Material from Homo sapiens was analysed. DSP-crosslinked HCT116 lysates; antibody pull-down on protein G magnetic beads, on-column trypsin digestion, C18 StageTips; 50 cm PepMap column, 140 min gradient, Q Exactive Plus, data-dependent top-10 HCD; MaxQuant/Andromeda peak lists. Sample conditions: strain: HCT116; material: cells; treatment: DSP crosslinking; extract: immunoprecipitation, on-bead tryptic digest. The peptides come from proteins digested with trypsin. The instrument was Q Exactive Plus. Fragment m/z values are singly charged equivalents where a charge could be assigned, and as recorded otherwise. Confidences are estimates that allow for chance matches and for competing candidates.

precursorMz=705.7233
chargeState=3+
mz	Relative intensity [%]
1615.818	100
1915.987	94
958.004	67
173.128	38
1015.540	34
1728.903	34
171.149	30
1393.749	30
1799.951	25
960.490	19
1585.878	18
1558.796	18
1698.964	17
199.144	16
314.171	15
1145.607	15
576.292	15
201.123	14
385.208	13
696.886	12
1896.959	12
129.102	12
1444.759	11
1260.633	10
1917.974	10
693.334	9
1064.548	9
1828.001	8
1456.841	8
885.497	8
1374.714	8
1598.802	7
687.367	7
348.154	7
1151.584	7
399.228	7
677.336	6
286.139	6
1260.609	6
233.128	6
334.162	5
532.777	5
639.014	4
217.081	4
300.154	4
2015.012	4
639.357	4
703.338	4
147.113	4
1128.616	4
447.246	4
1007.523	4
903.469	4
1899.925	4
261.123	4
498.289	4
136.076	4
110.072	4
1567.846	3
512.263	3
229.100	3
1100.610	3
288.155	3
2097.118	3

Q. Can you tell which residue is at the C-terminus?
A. Residue: lysine (K).

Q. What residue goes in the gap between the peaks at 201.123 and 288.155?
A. The peaks are 87.032 apart, matching serine (S) with residue mass 87.032.

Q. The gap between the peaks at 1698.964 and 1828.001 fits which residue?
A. The observed gap, 129.037, agrees with the residue mass of glutamate (E), 129.043.

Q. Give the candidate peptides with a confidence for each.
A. SLSELESLKLPAESNEKIK
Reliability: almost certain, 99%

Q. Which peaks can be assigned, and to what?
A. y1 at 147.113 | y9 at 1015.540 | y10 at 1128.616 | y13 at 1456.841 | y14 at 1585.878 | y15 at 1698.964 | y16 at 1828.001 | y17 3+ at 639.014 | b2 at 201.123 | b3 at 288.155 | b10 at 1100.610 | y1-H2O at 129.102 | a2 at 173.128